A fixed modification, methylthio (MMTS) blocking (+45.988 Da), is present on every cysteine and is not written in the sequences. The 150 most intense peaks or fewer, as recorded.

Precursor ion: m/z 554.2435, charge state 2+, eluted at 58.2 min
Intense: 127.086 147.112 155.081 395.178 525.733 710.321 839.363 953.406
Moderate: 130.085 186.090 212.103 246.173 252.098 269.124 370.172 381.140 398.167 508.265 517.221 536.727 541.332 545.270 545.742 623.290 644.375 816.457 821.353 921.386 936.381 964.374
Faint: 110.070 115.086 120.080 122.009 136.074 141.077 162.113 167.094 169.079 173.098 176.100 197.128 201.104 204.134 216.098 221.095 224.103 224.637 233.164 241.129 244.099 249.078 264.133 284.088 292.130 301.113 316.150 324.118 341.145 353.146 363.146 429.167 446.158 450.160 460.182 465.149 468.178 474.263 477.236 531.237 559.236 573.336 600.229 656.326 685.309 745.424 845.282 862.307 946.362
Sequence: GPNESDICVK (confident, 99%)
Chemical formula: C44H74N12O17S2
Error: -1.1 ppm
Precursor neutral mass: 1106.472 Da
Ion assignments: 127.086: a2+; 130.085: y1-NH3+; 147.112: y1+; 155.081: b2+; 212.103: PN internal; 241.129: a3+; 252.098: b3-NH3+; 269.124: b3+; 316.150: SDI internal; 341.145: PNE internal; 370.172: a4+; 381.140: b4-NH3+; 395.178: y3+; 398.167: b4+; 465.149: SDIC internal; 468.178: b5-NH3+; 508.265: y4+; 517.221: y9-NH3++; 525.733: y9++; 600.229: b6+; 623.290: y5+; 710.321: y6+; 821.353: y7-H2O+; 839.363: y7+; 845.282: b8-NH3+; 862.307: b8+; 936.381: y8-NH3+; 953.406: y8+

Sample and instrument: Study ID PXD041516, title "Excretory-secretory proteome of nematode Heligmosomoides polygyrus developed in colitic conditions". Material from Heligmosomoides polygyrus bakeri was analysed. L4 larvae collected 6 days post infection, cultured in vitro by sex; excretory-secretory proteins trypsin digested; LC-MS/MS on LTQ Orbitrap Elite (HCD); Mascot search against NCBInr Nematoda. Conditions of this sample: material: excretory-secretory products; time: L4 stage (6 days post infection). The digest was prepared with trypsin. The mass spectrometer used for acquisition was LTQ Orbitrap Elite.